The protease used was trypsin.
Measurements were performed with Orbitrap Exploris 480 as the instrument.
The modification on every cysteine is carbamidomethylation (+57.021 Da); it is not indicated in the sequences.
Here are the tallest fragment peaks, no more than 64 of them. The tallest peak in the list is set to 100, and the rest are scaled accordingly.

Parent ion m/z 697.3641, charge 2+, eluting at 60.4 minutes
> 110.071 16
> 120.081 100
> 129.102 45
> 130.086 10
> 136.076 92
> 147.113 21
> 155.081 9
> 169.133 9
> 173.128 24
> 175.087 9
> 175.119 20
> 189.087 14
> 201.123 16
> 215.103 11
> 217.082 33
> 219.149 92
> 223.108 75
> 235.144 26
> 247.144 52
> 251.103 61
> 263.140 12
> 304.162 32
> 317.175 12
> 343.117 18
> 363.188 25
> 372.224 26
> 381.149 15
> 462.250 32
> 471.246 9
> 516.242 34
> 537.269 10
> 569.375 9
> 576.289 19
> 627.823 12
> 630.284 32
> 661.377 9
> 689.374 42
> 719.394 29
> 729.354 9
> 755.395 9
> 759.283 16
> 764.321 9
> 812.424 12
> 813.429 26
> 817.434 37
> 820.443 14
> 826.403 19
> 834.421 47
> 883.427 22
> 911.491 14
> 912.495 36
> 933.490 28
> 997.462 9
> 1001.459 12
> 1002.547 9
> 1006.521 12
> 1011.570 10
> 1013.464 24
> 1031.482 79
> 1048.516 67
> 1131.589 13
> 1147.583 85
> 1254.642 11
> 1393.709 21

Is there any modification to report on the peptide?
Nope.

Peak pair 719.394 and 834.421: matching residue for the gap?
Spacing 115.027 -> aspartate (D), residue mass 115.027.

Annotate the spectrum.
147.113 -> y1; 363.188 -> y3; 719.394 -> y7; 834.421 -> y8; 933.490 -> y9; 1048.516 -> y10; 1147.583 -> y11; 247.144 -> b2; 129.102 -> y1-H2O; 130.086 -> y1-NH3; 1031.482 -> y10-NH3; 219.149 -> a2; 120.081 -> F immonium

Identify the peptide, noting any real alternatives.
FVVDVDGSIVSEK - very strong